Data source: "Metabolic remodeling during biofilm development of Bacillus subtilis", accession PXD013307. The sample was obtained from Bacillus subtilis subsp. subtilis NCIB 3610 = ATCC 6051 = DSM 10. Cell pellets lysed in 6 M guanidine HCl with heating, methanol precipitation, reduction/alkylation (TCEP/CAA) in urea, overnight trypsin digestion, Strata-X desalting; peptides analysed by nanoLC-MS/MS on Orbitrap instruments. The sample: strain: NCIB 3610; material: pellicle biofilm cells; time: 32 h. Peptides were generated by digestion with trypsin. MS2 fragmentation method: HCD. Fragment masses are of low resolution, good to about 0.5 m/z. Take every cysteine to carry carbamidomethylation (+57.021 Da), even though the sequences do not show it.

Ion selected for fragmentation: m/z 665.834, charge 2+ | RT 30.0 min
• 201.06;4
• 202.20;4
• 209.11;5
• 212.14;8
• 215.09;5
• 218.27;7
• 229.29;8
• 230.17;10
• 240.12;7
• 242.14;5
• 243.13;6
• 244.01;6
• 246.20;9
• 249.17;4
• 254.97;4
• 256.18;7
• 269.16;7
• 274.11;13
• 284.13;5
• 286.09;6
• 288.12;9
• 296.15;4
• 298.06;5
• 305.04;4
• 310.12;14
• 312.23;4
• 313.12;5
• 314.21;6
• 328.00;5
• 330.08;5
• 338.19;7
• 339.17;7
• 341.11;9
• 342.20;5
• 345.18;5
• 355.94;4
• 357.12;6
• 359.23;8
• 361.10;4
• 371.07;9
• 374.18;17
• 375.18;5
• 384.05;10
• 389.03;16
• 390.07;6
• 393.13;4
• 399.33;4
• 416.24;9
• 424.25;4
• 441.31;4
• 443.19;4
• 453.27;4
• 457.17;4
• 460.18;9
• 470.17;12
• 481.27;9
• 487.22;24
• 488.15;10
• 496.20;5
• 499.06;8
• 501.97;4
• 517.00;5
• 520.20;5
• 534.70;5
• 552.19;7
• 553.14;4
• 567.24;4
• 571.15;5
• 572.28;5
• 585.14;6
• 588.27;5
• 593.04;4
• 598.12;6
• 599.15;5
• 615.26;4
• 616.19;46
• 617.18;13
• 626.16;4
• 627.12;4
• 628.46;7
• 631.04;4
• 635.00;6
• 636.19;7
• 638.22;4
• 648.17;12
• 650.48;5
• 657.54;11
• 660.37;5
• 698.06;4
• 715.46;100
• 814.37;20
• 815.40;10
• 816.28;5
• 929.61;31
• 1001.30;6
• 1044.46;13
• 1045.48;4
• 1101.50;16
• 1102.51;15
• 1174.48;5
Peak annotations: 212.14 b3-18 | 230.17 b3 | 246.20 y2 | 269.16 b4-18 | 357.12 y3-17 | 374.18 y3 | 375.18 y3 M+1 | 384.05 b5-18 | 470.17 y4-17 | 487.22 y4 | 488.15 y4 M+1 | 499.06 b6-18 | 517.00 b6 | 616.19 b7 or y5 | 715.46 y6 | 814.37 y7 | 815.40 y7 M+1 | 929.61 y8 | 1044.46 y9 | 1045.48 y9 M+1 | 1101.50 y10
Candidates, best first:
#1 GATGDDVVELQAR | 99%
Chemical formula: C54H91N17O22; Monoisotopic mass: 1329.6525 Da; Backbone bonds with an ion: 8 of 12; Source protein: Spore cortex-lytic enzyme (sleB, P50739); Residues: 38-50; Observed mass: 1329.653 Da